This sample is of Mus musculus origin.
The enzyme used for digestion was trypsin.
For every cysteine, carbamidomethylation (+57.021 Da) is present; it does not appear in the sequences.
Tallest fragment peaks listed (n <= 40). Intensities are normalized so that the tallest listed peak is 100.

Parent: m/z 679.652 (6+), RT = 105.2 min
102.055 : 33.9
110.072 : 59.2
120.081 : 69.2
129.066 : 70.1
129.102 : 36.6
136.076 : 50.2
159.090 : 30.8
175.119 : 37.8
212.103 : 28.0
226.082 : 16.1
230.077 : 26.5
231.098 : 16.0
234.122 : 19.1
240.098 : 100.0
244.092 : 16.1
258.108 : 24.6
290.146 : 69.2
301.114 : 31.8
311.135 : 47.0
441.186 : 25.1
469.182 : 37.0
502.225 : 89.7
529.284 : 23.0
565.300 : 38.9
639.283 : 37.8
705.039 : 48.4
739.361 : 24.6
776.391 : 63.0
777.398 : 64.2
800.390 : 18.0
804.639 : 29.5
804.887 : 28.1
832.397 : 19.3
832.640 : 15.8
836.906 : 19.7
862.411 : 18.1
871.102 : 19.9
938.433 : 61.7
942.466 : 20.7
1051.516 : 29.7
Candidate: EQAGGDATENFEDVGHSTDARELSKTYIIGELHPDDR
Confidence: uncertain, 60%
Ion assignments: y1 +R at 175.119, y2 +D at 290.146, y4 +PD at 502.225, y5 +H at 639.283, y8 +GEL at 938.433, y9 +I at 1051.516, y18 3+ at 705.039, b2 +EQ at 258.108, b2-H2O at 240.098, b3-H2O at 311.135, a1 at 102.055, int(AG) at 129.066, int(EN-H2O) at 226.082, int(GGD) at 230.077, int(TE) at 231.098, int(EN) at 244.092, int(AGGD) at 301.114, H immonium at 110.072, F immonium at 120.081, Y immonium at 136.076